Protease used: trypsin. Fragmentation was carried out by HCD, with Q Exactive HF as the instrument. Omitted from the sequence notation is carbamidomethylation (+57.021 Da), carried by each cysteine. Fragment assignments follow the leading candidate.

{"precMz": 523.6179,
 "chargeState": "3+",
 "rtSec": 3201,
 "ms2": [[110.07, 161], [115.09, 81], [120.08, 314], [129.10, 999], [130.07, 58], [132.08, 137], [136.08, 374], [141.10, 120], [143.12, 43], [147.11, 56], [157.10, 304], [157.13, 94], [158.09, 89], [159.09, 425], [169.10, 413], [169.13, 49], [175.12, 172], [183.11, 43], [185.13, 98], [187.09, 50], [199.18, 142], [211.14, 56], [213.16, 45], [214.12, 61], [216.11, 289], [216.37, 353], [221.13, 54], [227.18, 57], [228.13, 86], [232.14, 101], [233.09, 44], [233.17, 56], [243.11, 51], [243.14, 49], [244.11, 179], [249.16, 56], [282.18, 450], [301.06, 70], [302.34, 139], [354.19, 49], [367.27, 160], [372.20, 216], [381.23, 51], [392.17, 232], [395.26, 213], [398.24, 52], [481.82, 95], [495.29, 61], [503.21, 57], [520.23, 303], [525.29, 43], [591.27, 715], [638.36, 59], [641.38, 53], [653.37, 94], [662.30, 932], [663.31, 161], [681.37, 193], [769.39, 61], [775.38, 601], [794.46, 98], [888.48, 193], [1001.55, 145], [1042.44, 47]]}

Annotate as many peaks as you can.
175.12  y1 +R
232.14  y2 +G
392.17  y3 +C
520.23  y4 +Q
591.27  y5 +A
662.30  y6 +A
775.38  y7 +L
888.48  y8 +I
1001.55  y9 +L
157.10  b2 +GV
214.12  b3 +G
681.37  b7
794.46  b8 +I
158.09  y1-NH3
503.21  y4-NH3
129.10  a2
141.10  internal PA-CO
157.13  internal AL-CO
169.10  internal PA
185.13  internal AL
199.18  internal LI-CO
216.11  internal GW-CO
227.18  internal LI
244.11  internal GW
282.18  internal PAL
395.26  internal PALI
159.09  imm W

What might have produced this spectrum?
{"GVGWPALILAAQCGR": 0.99}

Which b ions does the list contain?
b2, b3, b7 and b8.